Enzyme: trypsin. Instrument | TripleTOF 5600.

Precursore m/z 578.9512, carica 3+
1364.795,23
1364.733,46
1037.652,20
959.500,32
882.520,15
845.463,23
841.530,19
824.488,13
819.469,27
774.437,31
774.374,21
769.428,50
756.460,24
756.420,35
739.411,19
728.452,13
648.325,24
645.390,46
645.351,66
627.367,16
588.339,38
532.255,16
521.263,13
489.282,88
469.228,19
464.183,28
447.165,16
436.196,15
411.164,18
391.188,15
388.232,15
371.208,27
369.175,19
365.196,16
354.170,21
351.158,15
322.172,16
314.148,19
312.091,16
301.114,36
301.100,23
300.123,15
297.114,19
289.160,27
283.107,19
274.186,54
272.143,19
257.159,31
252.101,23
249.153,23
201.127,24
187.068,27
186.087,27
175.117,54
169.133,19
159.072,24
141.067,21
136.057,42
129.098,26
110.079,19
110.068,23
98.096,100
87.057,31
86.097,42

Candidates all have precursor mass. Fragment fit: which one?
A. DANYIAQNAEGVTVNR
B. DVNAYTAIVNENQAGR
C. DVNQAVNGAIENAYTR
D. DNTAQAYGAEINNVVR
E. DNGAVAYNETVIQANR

A, i.e. DANYIAQNAEGVTVNR.

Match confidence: 0.99
Peaks accounted for:
86.097: imm L/I
175.117: y1
187.068: b2
283.107: b3-H2O
289.160: y2
301.114: b3
314.148: internal AQN
371.208: y3-NH3
388.232: y3
464.183: b4
489.282: y4
588.339: y5
627.367: y6-H2O
845.463: y8
959.500: y9